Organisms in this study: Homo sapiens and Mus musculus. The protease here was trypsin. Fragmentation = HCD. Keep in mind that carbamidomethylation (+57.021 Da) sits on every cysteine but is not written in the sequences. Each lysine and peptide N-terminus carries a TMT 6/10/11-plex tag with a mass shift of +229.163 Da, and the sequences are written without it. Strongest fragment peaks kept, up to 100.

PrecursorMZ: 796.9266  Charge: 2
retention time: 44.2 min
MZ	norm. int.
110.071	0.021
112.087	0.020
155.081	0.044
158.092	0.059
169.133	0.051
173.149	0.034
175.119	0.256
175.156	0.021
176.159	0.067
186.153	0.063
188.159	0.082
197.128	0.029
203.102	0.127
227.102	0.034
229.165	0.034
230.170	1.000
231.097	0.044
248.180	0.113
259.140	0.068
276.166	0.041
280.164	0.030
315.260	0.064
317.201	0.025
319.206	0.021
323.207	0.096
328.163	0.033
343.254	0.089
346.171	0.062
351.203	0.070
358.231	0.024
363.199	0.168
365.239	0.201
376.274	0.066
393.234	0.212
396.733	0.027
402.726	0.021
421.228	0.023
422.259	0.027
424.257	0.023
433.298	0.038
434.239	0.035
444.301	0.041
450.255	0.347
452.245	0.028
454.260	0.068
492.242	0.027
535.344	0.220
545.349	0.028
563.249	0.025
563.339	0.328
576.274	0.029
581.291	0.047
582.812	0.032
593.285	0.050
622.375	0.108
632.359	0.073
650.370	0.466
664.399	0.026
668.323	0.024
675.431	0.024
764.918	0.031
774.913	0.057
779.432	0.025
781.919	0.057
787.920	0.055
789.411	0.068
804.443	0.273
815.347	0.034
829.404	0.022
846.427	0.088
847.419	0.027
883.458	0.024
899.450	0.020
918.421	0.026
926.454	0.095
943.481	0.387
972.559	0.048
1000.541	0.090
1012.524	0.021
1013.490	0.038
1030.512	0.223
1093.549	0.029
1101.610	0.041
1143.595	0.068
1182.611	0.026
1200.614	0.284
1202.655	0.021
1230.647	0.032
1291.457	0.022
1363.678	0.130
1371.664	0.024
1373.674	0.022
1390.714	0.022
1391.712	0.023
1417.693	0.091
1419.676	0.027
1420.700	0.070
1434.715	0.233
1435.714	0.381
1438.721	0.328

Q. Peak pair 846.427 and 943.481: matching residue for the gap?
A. The separation is 97.054, consistent with proline (P) at residue mass 97.053.

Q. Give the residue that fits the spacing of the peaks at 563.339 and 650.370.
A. The separation is 87.031, consistent with serine (S) at residue mass 87.032.

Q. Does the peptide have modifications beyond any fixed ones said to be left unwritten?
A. Negative.

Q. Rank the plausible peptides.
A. YGLSPGPVTESTR, near certain, 99%

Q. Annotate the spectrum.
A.
immonium R-NH3	112.087
int PG	155.081
y1-NH3	158.092
int PV-CO	169.133
y1	175.119
int PV	197.128
int TE-CO	203.102
cleaved tag	230.170
int TE	231.097
y2-NH3	259.140
y2	276.166
y3-NH3	346.171
int PGPV	351.203
y3	363.199
a1	365.239
b1	393.234
a2	422.259
b2	450.255
int PGPVT	452.245
y4	492.242
a3	535.344
b3	563.339
int PGPVTE	581.291
y5	593.285
a4	622.375
b4-H2O	632.359
b4	650.370
p-H2O^2	787.920
y7	789.411
b6	804.443
y8-NH3	829.404
y8	846.427
y9-NH3	926.454
y9	943.481
y10-NH3	1013.490
y10	1030.512
b9	1101.610
y11	1143.595
y12-H2O	1182.611
y12	1200.614
a10	1202.655
b10	1230.647